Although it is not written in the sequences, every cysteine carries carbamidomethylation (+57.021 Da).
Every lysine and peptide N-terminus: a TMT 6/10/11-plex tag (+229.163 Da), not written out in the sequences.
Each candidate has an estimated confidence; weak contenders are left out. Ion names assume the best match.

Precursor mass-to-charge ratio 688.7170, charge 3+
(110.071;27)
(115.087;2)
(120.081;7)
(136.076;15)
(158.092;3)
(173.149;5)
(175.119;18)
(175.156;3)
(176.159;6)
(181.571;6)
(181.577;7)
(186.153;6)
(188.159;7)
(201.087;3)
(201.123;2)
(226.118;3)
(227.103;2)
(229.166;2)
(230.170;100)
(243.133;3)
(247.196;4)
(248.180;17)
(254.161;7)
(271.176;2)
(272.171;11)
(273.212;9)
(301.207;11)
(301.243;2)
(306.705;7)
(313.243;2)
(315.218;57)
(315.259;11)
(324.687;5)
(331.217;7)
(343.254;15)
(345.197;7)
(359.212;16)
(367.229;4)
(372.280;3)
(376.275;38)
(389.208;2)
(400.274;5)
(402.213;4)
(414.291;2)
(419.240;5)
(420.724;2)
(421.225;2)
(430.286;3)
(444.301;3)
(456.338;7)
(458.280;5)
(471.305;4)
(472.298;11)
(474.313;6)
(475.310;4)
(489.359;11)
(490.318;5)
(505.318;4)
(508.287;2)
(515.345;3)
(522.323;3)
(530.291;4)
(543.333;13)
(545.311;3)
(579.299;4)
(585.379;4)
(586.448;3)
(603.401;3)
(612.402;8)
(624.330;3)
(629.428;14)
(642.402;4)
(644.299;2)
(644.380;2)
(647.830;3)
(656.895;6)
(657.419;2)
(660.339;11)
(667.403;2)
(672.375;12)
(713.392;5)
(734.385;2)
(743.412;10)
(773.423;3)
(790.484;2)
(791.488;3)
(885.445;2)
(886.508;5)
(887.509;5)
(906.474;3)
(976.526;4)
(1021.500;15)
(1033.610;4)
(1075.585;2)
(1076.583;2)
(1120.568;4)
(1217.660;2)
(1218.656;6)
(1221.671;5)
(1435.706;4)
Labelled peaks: tag ion (230.170) | y3++ (315.218) | y1 (376.275) | b1 (359.212) | Imm-Y (136.076) | b7 (1021.500) | y3 (629.428) | b3 (543.333) | b4 (672.375) | b2 (472.298) | b5 (743.412) | y3-NH3 (612.402) | y3-NH3++ (306.705) | a1 (331.217) | b11 (1435.706) | b8 (1120.568) | y7++ (522.323) | b6 (906.474) | a2 (444.301) | a4 (644.380)
Interpretation: EIAEAYDVLSDPRK
Confidence: 0.99
Modifications: only the fixed ones
Theoretical neutral mass: 2063.1305 Da
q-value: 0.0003
Residues the ladder does not order: L9-D11, P12-R13

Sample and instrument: The sample was taken from Mus musculus. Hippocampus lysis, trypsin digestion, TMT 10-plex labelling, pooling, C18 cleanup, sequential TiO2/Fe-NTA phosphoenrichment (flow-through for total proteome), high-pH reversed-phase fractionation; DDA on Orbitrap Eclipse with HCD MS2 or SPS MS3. Conditions of this sample: strain: C57BL/6J background; material: hippocampus; time: postnatal day 20; extract: total proteome (phospho-enrichment flow-through), high-pH reversed-phase fraction; tmt mix: 5 control and 5 Ndr1/2 double knockout hippocampi; fraction: high-pH fraction 4. Cleaved with trypsin. Instrument = Orbitrap Eclipse; fragmentation = HCD.